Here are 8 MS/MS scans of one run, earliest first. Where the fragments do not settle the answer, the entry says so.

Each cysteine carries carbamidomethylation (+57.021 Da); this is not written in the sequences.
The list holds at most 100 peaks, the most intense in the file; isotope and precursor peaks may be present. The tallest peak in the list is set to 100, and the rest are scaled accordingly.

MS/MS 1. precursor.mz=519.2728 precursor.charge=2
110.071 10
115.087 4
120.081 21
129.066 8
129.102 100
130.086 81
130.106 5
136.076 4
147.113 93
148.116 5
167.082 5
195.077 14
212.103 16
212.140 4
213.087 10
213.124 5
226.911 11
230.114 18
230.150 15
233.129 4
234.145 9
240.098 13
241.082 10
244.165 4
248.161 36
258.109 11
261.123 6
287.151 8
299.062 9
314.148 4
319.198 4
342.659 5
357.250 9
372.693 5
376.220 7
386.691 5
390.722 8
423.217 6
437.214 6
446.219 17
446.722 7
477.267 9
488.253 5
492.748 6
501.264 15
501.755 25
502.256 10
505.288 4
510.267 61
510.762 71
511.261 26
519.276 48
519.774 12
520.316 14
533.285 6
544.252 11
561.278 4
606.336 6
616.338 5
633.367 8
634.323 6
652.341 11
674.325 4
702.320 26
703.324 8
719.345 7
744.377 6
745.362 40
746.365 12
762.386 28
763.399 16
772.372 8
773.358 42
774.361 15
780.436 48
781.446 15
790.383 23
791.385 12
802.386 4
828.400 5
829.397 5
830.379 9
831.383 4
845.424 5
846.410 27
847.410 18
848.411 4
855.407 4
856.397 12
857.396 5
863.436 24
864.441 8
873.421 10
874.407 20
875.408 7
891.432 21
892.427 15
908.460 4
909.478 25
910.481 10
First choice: QEFRTGATK
Conf.: 99%
Mods: none | Theoretical neutral mass: 1036.5302 Da | Share of listed intensity explained: 71% | Cleavage: one end was not made by the enzyme | Order not shown by the fragments: none
Peak identities:
mz,ion
147.113,y1 +K
248.161,y2 +T
319.198,y3 +A
376.220,y4 +G
477.267,y5 +T
633.367,y6 +R
780.436,y7 +F
390.722,y7²⁺
909.478,y8 +E
258.109,b2 +QE
561.278,b4 +FR
719.345,b6 +TG
790.383,b7 +A
891.432,b8 +T
446.219,b8²⁺
129.102,y1-H2O
130.086,y1-NH3
230.150,y2-H2O
616.338,y6-NH3
240.098,b2-H2O
241.082,b2-NH3
544.252,b4-NH3
702.320,b6-NH3
772.372,b7-H2O
773.358,b7-NH3
386.691,b7-H2O²⁺
873.421,b8-H2O
874.407,b8-NH3
437.214,b8-H2O²⁺
230.114,a2
533.285,a4
762.386,a7
863.436,a8
510.267,precursor-H2O²⁺
510.762,precursor-NH3²⁺
519.276,precursor²⁺
129.066,internal GA
120.081,immonium F
130.106,y1-H2O M+1
148.116,y1 M+1
446.722,b8²⁺ M+1
511.261,precursor-NH3²⁺ M+1
519.774,precursor²⁺ M+1
703.324,b6-NH3 M+1
774.361,b7-NH3 M+1
781.446,y7 M+1
791.385,b7 M+1
864.441,a8 M+1
875.408,b8-NH3 M+1
892.427,b8 M+1
910.481,y8 M+1

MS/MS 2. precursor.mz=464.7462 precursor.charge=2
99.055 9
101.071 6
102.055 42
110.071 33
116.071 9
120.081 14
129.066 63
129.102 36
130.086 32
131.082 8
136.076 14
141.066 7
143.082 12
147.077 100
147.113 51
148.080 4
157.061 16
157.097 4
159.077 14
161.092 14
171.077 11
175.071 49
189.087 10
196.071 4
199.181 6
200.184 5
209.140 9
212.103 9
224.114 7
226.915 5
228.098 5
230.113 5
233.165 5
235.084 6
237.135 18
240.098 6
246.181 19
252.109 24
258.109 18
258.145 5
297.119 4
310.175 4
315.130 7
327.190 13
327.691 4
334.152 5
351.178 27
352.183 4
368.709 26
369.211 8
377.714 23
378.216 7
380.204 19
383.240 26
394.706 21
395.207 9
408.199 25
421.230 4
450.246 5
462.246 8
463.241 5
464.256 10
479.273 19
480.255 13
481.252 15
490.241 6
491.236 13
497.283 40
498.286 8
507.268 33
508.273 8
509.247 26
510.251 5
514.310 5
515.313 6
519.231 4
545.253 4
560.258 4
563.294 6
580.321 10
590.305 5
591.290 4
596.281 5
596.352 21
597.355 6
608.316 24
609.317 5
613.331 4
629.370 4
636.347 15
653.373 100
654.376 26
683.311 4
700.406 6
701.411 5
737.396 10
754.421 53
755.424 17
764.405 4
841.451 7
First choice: SSTGVNHVK
Conf.: 99%
Mods: none | Theoretical neutral mass: 927.4774 Da | Share of listed intensity explained: 66% | Cleavage: one end was not made by the enzyme | Order not shown by the fragments: none
Peak identities:
mz,ion
147.113,y1 +K
246.181,y2 +V
383.240,y3 +H
497.283,y4 +N
596.352,y5 +V
653.373,y6 +G
327.190,y6²⁺
754.421,y7 +T
377.714,y7²⁺
841.451,y8 +S
421.230,y8²⁺
175.071,b2 +SS
683.311,b7
129.102,y1-H2O
130.086,y1-NH3
479.273,y4-H2O
480.255,y4-NH3
636.347,y6-NH3
737.396,y7-NH3
368.709,y7-H2O²⁺
157.061,b2-H2O
258.109,b3-H2O
315.130,b4-H2O
147.077,a2
131.082,internal TG-CO
141.066,internal TG-H2O
157.097,internal GV
159.077,internal TG
161.092,internal ST-CO
171.077,internal ST-H2O
189.087,internal ST
209.140,internal HV-CO
224.114,internal NH-CO
237.135,internal HV
252.109,internal NH
258.145,internal TGV
351.178,internal VNH
408.199,internal GVNH
450.246,internal VNHV
110.071,immonium H
148.080,a2 M+1
327.691,y6²⁺ M+1
352.183,internal VNH M+1
369.211,y7-H2O²⁺ M+1
378.216,y7²⁺ M+1
498.286,y4 M+1
597.355,y5 M+1
654.376,y6 M+1
755.424,y7 M+1

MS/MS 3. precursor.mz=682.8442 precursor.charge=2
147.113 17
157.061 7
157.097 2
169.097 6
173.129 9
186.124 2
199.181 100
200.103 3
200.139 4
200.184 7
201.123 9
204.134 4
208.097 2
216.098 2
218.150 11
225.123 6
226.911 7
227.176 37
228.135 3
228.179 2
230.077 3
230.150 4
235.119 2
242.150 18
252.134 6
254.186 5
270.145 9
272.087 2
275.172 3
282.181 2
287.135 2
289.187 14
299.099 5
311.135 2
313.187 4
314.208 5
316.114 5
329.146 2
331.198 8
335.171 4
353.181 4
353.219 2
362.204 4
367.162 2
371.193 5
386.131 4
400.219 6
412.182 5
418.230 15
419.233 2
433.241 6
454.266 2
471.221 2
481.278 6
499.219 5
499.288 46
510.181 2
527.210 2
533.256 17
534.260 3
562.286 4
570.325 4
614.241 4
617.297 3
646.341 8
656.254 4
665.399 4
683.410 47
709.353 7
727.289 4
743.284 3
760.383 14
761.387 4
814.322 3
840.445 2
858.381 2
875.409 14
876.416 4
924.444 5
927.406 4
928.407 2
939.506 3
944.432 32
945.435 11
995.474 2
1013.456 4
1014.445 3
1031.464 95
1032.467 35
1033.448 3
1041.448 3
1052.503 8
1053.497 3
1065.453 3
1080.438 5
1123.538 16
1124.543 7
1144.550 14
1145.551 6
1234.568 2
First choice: LQAGASQFEASAGK
Conf.: 90%
Mods: none | Theoretical neutral mass: 1363.6732 Da | Share of listed intensity explained: 14% | Source protein: Synaptobrevin (P47194) | Protein positions: 79-92 | Cleavage: one end was not made by the enzyme | Order not shown by the fragments: L1-Q2, S6-Q7
Peak identities:
mz,ion
147.113,y1 +K
204.134,y2 +G
275.172,y3 +A
362.204,y4 +S
433.241,y5 +A
562.286,y6 +E
709.353,y7 +F
924.444,y9 +SQ
995.474,y10 +A
1052.503,y11 +G
1123.538,y12 +A
242.150,b2 +LQ
313.187,b3 +A
186.124,y2-H2O
1234.568,y13-NH3
617.297,y13-H2O²⁺
225.123,b2-NH3
353.181,b4-NH3
1053.497,y11 M+1
1124.543,y12 M+1

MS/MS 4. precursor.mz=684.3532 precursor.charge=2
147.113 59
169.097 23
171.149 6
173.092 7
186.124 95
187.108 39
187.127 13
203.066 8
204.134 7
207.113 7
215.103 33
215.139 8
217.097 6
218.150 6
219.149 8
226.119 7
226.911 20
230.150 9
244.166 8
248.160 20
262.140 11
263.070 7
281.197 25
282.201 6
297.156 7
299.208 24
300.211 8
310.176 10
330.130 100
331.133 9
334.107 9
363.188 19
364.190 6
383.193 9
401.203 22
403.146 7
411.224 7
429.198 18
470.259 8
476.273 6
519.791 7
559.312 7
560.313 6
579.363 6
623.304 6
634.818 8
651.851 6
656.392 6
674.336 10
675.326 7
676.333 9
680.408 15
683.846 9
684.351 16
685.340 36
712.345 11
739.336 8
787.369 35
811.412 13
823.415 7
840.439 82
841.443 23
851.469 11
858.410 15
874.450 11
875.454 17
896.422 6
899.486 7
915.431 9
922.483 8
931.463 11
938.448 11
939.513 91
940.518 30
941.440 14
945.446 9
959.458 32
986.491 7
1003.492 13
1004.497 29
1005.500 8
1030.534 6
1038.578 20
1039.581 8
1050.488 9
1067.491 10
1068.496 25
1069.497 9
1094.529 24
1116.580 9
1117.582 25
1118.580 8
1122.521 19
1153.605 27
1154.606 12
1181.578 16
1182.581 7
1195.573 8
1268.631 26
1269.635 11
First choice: VN[Deamidated]DVVCTRIYK
Conf.: 99%
Mods: deamidation on N2 | Theoretical neutral mass: 1366.6915 Da | Share of listed intensity explained: 42% | Source protein: Sodium/calcium exchanger regulatory protein 1 (C4N147) | Protein positions: 119-129 | Order not shown by the fragments: none
Peak identities:
mz,ion
147.113,y1 +K
310.176,y2 +Y
579.363,y4 +RI
680.408,y5 +T
840.439,y6 +C
939.513,y7 +V
470.259,y7²⁺
1038.578,y8 +V
519.791,y8²⁺
1153.605,y9 +D
1268.631,y10 +N[Deamidated]
634.818,y10²⁺
215.103,b2 +VN[Deamidated]
330.130,b3 +D
429.198,b4 +V
945.446,b8
823.415,y6-NH3
922.483,y7-NH3
187.108,a2
401.203,a4
684.351,precursor²⁺
331.133,b3 M+1
841.443,y6 M+1
940.518,y7 M+1
1039.581,y8 M+1
1154.606,y9 M+1
1269.635,y10 M+1

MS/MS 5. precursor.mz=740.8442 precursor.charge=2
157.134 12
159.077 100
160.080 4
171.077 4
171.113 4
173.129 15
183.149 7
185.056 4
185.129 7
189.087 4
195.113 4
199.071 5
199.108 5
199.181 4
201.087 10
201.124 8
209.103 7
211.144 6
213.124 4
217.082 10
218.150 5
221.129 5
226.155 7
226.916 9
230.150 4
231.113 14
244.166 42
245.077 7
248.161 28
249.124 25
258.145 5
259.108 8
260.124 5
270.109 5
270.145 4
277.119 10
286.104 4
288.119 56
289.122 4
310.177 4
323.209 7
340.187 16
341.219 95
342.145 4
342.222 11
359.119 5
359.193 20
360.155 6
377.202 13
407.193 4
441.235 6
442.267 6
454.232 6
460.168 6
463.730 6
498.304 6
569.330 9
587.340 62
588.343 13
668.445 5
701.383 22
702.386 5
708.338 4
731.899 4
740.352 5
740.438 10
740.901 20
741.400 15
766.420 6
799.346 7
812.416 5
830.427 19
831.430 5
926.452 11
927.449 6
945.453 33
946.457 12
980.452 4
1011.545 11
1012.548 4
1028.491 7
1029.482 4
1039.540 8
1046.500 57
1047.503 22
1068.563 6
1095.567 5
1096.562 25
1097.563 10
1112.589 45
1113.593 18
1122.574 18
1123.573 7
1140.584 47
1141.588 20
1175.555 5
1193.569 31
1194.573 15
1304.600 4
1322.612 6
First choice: SAEFTN[Deamidated]ENPLETK
Conf.: 99%
Mods: deamidation on N6 | Theoretical neutral mass: 1479.6729 Da | Share of listed intensity explained: 54% | Source protein: Sodium/potassium-transporting ATPase subunit alpha (A4LAB2) | Protein positions: 233-245 | Order not shown by the fragments: S1-A2, P9-L10, T12-K13
Peak identities:
mz,ion
248.161,y2 +TK
377.202,y3 +E
587.340,y5 +PL
701.383,y6 +N
830.427,y7 +E
945.453,y8 +N[Deamidated]
1046.500,y9 +T
1193.569,y10 +F
1322.612,y11 +E
159.077,b2 +SA
288.119,b3 +E
230.150,y2-H2O
359.193,y3-H2O
569.330,y5-H2O
812.416,y7-H2O
1028.491,y9-H2O
1029.482,y9-NH3
1175.555,y10-H2O
1304.600,y11-H2O
270.109,b3-H2O
260.124,a3
183.149,internal PL-CO
189.087,internal TN[Deamidated]-CO
199.071,internal TN[Deamidated]-H2O
201.087,internal AE
211.144,internal PL
217.082,internal TN[Deamidated]
221.129,internal FT-CO
231.113,internal FT-H2O
245.077,internal N[Deamidated]E
249.124,internal FT
259.108,internal EF-H2O
277.119,internal EF
340.187,internal PLE
359.119,internal N[Deamidated]EN
441.235,internal PLET
454.232,internal ENPL
460.168,internal TN[Deamidated]EN
160.080,b2 M+1
289.122,b3 M+1
588.343,y5 M+1
702.386,y6 M+1
831.430,y7 M+1
946.457,y8 M+1
1047.503,y9 M+1
1194.573,y10 M+1

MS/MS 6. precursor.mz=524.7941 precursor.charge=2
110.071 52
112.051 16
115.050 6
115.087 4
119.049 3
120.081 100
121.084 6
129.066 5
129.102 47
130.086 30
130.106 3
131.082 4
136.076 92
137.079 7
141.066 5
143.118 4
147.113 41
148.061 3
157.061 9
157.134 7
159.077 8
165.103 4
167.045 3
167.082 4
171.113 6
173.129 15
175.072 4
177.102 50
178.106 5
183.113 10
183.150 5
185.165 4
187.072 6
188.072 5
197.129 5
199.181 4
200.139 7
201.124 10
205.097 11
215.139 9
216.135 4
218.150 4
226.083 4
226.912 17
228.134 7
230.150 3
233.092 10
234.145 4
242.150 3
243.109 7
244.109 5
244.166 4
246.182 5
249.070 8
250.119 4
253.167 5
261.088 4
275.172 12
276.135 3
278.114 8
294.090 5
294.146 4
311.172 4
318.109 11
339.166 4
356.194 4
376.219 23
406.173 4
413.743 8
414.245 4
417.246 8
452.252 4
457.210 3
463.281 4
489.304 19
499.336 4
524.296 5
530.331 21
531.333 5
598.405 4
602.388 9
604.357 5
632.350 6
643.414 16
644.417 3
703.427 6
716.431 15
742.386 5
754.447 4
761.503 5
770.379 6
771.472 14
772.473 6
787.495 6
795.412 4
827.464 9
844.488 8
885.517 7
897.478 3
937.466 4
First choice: YNQILRIE
Conf.: 75%
Could also be: YNQLLRIE (10%)
Leucine and isoleucine cannot be told apart here.
Peak identities (best match):
mz,ion
148.061,y1 +E
417.246,y3 +RI
530.331,y4 +L
643.414,y5 +I
771.472,y6 +Q
885.517,y7 +N
278.114,b2 +YN
406.173,b3 +Q
754.447,y6-NH3
261.088,b2-NH3
250.119,a2
136.076,immonium Y
137.079,immonium Y M+1
531.333,y4 M+1
644.417,y5 M+1
772.473,y6 M+1

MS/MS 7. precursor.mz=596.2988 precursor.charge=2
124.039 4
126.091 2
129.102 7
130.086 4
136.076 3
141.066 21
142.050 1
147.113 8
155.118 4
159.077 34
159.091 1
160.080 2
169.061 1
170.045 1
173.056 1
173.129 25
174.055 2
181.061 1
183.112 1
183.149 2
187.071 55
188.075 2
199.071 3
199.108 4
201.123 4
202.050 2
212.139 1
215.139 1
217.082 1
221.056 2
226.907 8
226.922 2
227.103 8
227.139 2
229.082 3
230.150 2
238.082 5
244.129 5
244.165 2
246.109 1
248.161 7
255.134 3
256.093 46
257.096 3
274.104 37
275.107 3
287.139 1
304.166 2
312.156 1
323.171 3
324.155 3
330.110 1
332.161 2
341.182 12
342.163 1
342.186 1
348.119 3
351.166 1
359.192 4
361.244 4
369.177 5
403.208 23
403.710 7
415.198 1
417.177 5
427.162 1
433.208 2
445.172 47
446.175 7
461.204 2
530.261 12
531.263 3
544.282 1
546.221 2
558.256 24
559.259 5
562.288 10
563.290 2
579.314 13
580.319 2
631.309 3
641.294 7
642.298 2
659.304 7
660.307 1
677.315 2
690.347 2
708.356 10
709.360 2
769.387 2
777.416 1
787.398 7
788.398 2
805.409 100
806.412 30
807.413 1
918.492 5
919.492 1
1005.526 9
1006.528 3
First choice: GESLPEW[Dioxidation]LTK
Conf.: 90%
Mods: dioxidation on W7 | Theoretical neutral mass: 1190.5819 Da | Share of listed intensity explained: 81% | Order not shown by the fragments: G1-E2
Peak identities:
mz,ion
147.113,y1 +K
248.161,y2 +T
361.244,y3 +L
579.314,y4 +W[Dioxidation]
708.356,y5 +E
805.409,y6 +P
403.208,y6²⁺
918.492,y7 +L
1005.526,y8 +S
187.071,b2 +GE
274.104,b3 +S
129.102,y1-H2O
130.086,y1-NH3
230.150,y2-H2O
562.288,y4-NH3
690.347,y5-H2O
787.398,y6-H2O
169.061,b2-H2O
256.093,b3-H2O
369.177,b4-H2O
159.077,a2
246.109,a3
173.129,internal SL-CO
183.112,internal SL-H2O
199.071,internal ES-H2O
199.108,internal PE-CO
201.123,internal SL
215.139,internal LT
217.082,internal ES
227.103,internal PE
304.166,internal W[Dioxidation]L-CO
330.110,internal EW[Dioxidation]-H2O
332.161,internal W[Dioxidation]L
348.119,internal EW[Dioxidation]
415.198,internal W[Dioxidation]LT-H2O
427.162,internal PEW[Dioxidation]-H2O
433.208,internal W[Dioxidation]LT
445.172,internal PEW[Dioxidation]
461.204,internal EW[Dioxidation]L
558.256,internal LPEW[Dioxidation]
659.304,internal PEW[Dioxidation]LT
159.091,immonium W
160.080,a2 M+1
188.075,b2 M+1
257.096,b3-H2O M+1
275.107,b3 M+1
403.710,y6²⁺ M+1
446.175,internal PEW[Dioxidation] M+1
559.259,internal LPEW[Dioxidation] M+1
563.290,y4-NH3 M+1
580.319,y4 M+1
660.307,internal PEW[Dioxidation]LT M+1
709.360,y5 M+1
788.398,y6-H2O M+1
806.412,y6 M+1
807.413,y6 M+2
919.492,y7 M+1
1006.528,y8 M+1

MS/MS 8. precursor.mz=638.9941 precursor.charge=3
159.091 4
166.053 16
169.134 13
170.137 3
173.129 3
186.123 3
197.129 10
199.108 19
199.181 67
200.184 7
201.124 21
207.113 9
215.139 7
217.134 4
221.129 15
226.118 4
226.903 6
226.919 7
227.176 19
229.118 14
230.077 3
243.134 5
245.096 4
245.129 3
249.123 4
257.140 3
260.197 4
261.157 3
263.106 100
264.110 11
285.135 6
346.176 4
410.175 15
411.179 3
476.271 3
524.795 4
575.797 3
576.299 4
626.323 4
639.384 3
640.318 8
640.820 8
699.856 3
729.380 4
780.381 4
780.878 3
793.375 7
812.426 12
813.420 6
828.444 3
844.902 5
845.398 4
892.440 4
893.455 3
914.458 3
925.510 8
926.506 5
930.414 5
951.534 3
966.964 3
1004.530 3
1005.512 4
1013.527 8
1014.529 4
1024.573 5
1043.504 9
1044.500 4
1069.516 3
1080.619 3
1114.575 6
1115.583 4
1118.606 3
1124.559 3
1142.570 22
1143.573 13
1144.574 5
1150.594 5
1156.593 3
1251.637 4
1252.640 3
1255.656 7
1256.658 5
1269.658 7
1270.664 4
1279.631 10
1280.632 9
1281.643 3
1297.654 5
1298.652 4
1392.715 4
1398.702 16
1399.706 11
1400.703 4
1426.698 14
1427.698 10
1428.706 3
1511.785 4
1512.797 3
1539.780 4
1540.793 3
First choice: LLEGEESRIELVHFPM[Oxidation]
Conf.: 98%
Mods: oxidation on M16 | Theoretical neutral mass: 1913.9557 Da | Share of listed intensity explained: 37% | Source protein: Neurofilament protein (NF220, Q25388) | Protein positions: 441-456 | Cleavage: one end was not made by the enzyme | Order not shown by the fragments: G4-R8, I9-E10, L11-H13
Peak identities:
mz,ion
166.053,y1 +M[Oxidation]
263.106,y2 +P
410.175,y3 +F
780.381,y13²⁺
844.902,y14²⁺ +E
227.176,b2 +LL
914.458,b8
1156.593,b10 +IE
199.108,y2-CH4SO
245.096,y2-H2O
346.176,y3-CH4SO
892.440,y15-H2O²⁺
199.181,a2
200.184,a2 M+1
264.110,y2 M+1
411.179,y3 M+1
780.878,y13²⁺ M+1
845.398,y14²⁺ M+1

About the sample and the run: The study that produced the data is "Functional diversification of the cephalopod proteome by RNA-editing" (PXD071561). Sample: Doryteuthis pealeii. Multi-protease digestion; acetyl-lysine, ADP-ribosylation remnant (snake venom phosphodiesterase) and ubiquitin remnant enrichments with matching abundance runs; LC-MS/MS on an Orbitrap Exploris 480. Proteins were digested with trypsin. The mass spectrometer used was Orbitrap Exploris 480, with HCD as the fragmentation method.